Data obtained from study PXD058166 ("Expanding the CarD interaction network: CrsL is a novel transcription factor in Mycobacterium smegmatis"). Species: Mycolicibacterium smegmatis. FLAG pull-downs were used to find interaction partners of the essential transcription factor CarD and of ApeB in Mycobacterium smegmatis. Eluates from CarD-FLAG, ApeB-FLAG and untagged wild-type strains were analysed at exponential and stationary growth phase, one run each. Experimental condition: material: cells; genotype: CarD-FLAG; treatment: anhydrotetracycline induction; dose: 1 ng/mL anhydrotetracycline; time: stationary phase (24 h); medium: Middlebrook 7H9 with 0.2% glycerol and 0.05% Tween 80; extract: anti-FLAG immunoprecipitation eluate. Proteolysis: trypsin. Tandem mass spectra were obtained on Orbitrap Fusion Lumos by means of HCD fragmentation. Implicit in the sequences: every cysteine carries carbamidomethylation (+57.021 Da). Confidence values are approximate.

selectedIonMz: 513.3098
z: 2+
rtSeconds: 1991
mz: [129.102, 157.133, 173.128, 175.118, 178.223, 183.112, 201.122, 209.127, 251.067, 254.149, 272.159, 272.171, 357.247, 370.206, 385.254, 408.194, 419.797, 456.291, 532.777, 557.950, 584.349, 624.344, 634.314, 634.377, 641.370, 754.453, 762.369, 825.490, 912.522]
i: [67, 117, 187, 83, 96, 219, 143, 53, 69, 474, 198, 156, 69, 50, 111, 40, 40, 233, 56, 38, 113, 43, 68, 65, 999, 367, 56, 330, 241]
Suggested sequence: LSALGQALPR
ID confidence: 99%
Modifications: none; Elemental formula: C45H80N14O13; Theoretical neutral mass: 1024.6029 Da; Bonds covered: 8 of 9; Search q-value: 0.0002; Precursor neutral mass: 1024.605 Da; Residues the ladder does not order: L4-G5
Annotated peaks: 254.149 b3-18; 825.490 y8; 912.522 y9; 456.291 y4; 183.112 b2-18; 272.159 b3; 173.128 a2; 272.171 y2; 201.122 b2; 584.349 y5; 385.254 y3; 175.118 y1; 370.206 int(ALGQ)